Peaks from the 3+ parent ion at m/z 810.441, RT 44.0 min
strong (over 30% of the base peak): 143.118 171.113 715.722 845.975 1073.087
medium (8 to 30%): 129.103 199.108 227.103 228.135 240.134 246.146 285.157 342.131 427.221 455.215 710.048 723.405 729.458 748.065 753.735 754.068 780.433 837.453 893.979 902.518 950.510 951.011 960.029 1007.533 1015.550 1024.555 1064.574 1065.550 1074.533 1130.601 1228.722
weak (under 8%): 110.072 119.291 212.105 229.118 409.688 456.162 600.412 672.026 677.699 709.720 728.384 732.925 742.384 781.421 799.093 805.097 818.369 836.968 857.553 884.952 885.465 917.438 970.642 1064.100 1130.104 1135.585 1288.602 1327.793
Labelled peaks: y2 (246.146) | y5 (600.412) | y6 (729.458) | y7 (857.553) | y8 (970.642) | y10 (1228.722) | y11 (1327.793) | y12(2+) (732.925) | y14(2+) (845.975) | y15(2+) (902.518) | y16(2+) (960.029) | y17(2+) (1024.555) | y18(2+) (1073.087) | y18(3+) (715.722) | y19(2+) (1130.104) | y19(3+) (753.735) | b2 (171.113) | b3 (285.157) | y2-H2O (228.135) | y2-NH3 (229.118) | y14-H2O(2+) (836.968) | y14-NH3(2+) (837.453) | y17-H2O(2+) (1015.550) | y18-NH3(2+) (1064.574) | a2 (143.118) | internal PE-CO (199.108) | internal NP (212.105) | internal PE (227.103) | internal PED (342.131) | internal PEDL (455.215) | imm. H (110.072) | y19(3+) M+1 (754.068) | y19(2+) M+1 (1130.601)
Top candidate: GLNPEDLPEHVEELKEKILNL - 0.99
Mods: none
Molecular formula: C108H177N27O36
Share of listed intensity explained: 71%
Backbone bonds with an ion: 14 of 20
Organism: Methanococcus maripaludis
Observed mass: 2428.301 Da
Stretches of unproven order: G1-L2, P8-E9, K17-L19, N20-L21

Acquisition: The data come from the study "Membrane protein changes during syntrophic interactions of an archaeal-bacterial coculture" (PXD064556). Species in the dataset: Nitratidesulfovibrio vulgaris str. Hildenborough and Methanococcus maripaludis S2. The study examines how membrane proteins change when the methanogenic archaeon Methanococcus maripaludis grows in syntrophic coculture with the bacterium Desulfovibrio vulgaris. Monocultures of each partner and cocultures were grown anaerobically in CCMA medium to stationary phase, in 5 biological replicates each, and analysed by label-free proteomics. Sample conditions: treatment: monoculture; material: whole cells; medium: CCMA medium, anaerobic, 37 °C; time: stationary phase. The peptides result from digestion with trypsin. MS2 spectra: HCD, acquired on Orbitrap Exploris 480.